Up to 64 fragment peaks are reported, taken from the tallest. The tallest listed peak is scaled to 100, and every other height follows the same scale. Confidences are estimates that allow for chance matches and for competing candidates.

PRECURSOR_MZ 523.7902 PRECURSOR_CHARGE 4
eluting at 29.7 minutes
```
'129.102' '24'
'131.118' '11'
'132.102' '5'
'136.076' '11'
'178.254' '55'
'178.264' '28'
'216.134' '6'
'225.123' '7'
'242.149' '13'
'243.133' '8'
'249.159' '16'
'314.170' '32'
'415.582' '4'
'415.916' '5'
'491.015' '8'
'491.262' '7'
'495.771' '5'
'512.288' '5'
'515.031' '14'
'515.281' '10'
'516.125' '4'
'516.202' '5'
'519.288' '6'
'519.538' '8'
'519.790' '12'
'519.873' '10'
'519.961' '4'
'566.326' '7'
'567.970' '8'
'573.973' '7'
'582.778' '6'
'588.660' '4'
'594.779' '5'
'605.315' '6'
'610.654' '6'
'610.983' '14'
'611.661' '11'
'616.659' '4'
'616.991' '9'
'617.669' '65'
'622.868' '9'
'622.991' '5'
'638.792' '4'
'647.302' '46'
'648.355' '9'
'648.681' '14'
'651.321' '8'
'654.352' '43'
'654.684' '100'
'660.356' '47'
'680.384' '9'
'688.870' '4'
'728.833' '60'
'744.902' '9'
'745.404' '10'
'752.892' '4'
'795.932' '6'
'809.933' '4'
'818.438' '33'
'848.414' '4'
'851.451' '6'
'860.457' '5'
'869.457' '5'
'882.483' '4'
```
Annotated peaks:
132.102: y1 +I
605.315: y5
566.326: y9++
622.868: y10++ +L
415.582: y10+++
744.902: y12++ +ED
818.438: y13++ +F
882.483: y14++ +K
588.660: y14+++
617.669: y15+++ +S
660.356: y16+++ +Q
242.149: b2 +IQ
848.414: b7
654.352: b16+++
243.133: y2-H2O
225.123: b2-NH3
519.288: p-H2O++++
519.538: p-NH3++++
491.262: int(QSKF)
415.916: y10+++ isotope
519.790: p-NH3++++ isotope
745.404: y12++ isotope
ID: IQSKFEDLNKRKDTKEI
P(correct): 99%
Mods: none
Chemical formula: C91H154N26O30
Precursor mass error: -0.3 ppm
Share of listed intensity explained: 34%
Backbone bonds with an ion: 9 of 16
Protein match: Guanine nucleotide-binding protein G(i) subunit alpha-2 (GNAI2, P04899)
Protein positions: 304-320

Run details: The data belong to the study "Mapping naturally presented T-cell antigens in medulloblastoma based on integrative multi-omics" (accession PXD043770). Source organism: Homo sapiens. Take into account that no protease digestion was applied to these peptides. Acquisition details: instrument Orbitrap Fusion Lumos, fragmentation HCD.